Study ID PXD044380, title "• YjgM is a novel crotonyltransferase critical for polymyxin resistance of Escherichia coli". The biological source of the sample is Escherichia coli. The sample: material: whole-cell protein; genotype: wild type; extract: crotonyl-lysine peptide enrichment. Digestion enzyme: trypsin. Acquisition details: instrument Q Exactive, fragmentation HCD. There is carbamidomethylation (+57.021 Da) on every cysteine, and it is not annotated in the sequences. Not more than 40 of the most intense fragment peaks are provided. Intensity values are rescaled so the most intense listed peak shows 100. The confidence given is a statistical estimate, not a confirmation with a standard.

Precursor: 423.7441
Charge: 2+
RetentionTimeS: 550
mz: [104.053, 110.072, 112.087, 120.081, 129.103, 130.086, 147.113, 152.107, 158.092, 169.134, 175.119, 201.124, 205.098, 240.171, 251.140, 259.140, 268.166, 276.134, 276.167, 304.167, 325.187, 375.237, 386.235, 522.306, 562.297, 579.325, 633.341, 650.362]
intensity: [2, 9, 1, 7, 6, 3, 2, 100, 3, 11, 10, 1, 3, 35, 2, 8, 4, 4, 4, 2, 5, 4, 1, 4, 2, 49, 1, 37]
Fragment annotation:
* 579.33 = y5
* 650.36 = y6
* 240.17 = a2
* 169.13 = a1
* 175.12 = y1
* 259.14 = y2-NH3
* 120.08 = immonium F
* 325.19 = b3
* 276.17 = y2
* 276.13 = internal AGF
* 268.17 = b2
* 375.24 = y3
* 522.31 = y4
* 158.09 = y1-NH3
* 205.10 = internal GF
* 562.30 = y5-NH3
* 251.14 = b2-NH3
* 304.17 = internal GFV
* 201.12 = internal VT
* 633.34 = y6-NH3
* 112.09 = immonium R-NH3
Hits:
1. K(+68.03)AGFVTR [0.99]
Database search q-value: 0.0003
Protein match: Small ribosomal subunit protein uS9 (rpsI, P0A7X5)
Order taken from the database: none